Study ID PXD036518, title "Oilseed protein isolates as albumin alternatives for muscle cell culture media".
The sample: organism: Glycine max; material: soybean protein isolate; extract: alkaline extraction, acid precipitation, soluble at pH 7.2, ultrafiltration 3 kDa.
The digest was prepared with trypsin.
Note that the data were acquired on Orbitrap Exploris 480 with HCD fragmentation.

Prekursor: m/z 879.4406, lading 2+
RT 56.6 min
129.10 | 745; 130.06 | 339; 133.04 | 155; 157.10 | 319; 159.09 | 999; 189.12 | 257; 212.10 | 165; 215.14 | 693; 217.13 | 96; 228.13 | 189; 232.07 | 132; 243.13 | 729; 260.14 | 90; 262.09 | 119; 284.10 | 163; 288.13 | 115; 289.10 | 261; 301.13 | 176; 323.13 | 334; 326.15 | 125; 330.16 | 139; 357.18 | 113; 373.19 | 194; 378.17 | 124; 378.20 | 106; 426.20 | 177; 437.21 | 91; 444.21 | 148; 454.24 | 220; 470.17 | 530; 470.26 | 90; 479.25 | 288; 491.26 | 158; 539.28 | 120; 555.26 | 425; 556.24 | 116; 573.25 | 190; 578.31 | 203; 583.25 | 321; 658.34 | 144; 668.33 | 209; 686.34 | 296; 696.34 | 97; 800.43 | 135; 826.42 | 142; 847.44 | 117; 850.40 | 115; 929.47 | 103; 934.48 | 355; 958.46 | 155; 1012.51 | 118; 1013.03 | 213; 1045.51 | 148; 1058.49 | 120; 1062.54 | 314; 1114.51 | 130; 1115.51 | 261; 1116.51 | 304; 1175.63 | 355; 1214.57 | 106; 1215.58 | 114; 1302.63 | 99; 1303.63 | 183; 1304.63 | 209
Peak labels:
378.20	y4
479.25	y5
578.31	y6
934.48	y10
1062.54	y11
1175.63	y12
323.13	b3
470.17	b4
583.25	b5
696.34	b6
129.10	y1-H2O
1045.51	y11-NH3
555.26	a5
847.44	precursor-CH4SO^2
357.18	internal GDAI
Peptide: (-17.03)-QPNM(+15.99)ILQGDAIVTSSGK
Est. probability: 99%
Intensity explained: 31% | Source protein: Lectin (LE1, P05046) | Position in protein: 47-63 | Neutral mass: 1756.867 Da | Order not shown by the fragments: Q1-N3, G8-I11, S14-K17